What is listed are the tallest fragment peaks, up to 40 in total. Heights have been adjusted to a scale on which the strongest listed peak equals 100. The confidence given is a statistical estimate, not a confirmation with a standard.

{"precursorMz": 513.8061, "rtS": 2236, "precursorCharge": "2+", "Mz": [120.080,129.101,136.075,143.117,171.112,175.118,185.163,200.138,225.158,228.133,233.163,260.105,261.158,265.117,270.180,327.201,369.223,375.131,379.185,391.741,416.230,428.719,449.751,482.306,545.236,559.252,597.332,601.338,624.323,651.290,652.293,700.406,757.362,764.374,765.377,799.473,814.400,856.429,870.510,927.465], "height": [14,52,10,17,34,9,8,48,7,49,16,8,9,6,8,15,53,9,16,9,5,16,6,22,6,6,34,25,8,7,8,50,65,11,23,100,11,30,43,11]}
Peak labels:
175.118  y1
601.338  y5
700.406  y6
799.473  y7
870.510  y8
228.133  b2
327.201  b3
129.101  a1
200.138  a2
143.117  int. AV-CO
171.112  int. AV
270.180  int. AVV
Proposed peptide: (cam)-VAVVNQIAR, probability 80%; alternatively another sequence or form, probability 20%

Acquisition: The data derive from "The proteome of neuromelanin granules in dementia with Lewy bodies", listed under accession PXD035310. The sample was obtained from Homo sapiens. Proteolysis was carried out with trypsin. The instrument in this experiment was Orbitrap Fusion Lumos; ions were fragmented by HCD.